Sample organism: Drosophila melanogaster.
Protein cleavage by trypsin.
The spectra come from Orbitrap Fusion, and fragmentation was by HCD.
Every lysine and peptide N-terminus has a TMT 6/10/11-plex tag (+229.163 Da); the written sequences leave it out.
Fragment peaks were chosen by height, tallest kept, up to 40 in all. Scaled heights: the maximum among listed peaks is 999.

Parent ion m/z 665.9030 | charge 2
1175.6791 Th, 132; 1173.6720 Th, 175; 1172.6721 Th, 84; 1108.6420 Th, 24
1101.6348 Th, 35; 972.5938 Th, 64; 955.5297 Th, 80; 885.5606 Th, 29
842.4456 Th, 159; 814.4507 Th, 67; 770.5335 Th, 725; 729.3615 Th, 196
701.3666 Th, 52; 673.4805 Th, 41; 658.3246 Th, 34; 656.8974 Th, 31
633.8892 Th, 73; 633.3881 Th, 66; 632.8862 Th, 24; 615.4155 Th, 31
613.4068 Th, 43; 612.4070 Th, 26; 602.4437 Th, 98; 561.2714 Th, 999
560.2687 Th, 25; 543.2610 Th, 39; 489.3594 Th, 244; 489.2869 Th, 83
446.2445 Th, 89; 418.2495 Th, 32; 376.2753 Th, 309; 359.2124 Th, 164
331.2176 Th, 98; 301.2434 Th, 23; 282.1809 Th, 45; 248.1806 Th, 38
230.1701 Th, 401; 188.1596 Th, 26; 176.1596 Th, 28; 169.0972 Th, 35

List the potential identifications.
ESDPAILK - near certain

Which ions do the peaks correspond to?
376.2753 y1
489.3594 y2
602.4437 y3
673.4805 y4
770.5335 y5
885.5606 y6
972.5938 y7
359.2124 b1
446.2445 b2
561.2714 b3
658.3246 b4
729.3615 b5
842.4456 b6
955.5297 b7
543.2610 b3-H2O
331.2176 a1
418.2495 a2
701.3666 a5
814.4507 a6
656.8974 precursor-H2O++
169.0972 int PA
282.1809 int PAI
230.1701 intact tag

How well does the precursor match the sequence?
The theoretical m/z is 665.9028, which gives an error of +0.4 ppm.

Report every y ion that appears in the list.
y1, y2, y3, y4, y5, y6 and y7.

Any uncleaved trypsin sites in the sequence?
There are none.